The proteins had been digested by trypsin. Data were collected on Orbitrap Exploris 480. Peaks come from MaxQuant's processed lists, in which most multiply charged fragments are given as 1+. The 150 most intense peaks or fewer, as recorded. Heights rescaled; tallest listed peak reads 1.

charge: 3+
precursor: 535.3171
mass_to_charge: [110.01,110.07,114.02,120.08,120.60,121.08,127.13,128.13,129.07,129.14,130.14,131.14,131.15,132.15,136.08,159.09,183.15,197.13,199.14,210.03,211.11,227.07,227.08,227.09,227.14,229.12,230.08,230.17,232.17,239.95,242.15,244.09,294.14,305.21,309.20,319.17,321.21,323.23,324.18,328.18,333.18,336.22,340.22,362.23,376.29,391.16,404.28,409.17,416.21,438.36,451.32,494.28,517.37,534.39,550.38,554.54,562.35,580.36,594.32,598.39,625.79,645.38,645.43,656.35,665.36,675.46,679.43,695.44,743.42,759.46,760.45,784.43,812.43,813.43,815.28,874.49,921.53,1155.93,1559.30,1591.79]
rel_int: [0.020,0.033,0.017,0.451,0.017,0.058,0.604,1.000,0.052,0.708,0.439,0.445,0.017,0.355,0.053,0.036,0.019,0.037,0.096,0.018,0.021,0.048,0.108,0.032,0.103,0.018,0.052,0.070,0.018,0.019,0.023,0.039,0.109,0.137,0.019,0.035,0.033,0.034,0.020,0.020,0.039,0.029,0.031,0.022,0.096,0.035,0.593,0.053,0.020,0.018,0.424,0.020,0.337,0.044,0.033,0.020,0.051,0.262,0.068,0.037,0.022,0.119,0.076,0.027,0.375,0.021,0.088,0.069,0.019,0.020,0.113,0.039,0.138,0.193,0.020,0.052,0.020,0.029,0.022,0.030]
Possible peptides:
1. [+304.2071]-GMTAFIVEK[+304.2071] | 99%
Theoretical neutral mass: 1602.9300 Da; Bonds covered: 7 of 8; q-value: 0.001; Neutral mass: 1602.929 Da
Peak labels:
120.08 → F immonium
121.08 → F immonium 13C
127.13 → reporter ion
128.13 → reporter ion
129.14 → reporter ion
130.14 → reporter ion
131.14 → reporter ion
131.15 → reporter ion
132.15 → reporter ion
305.21 → whole tag
362.23 → b(1)
451.32 → y(1)
562.35 → y(2)-18
580.36 → y(2)
594.32 → b(3)
665.36 → b(4)
679.43 → y(3)
784.43 → a(5)
812.43 → b(5)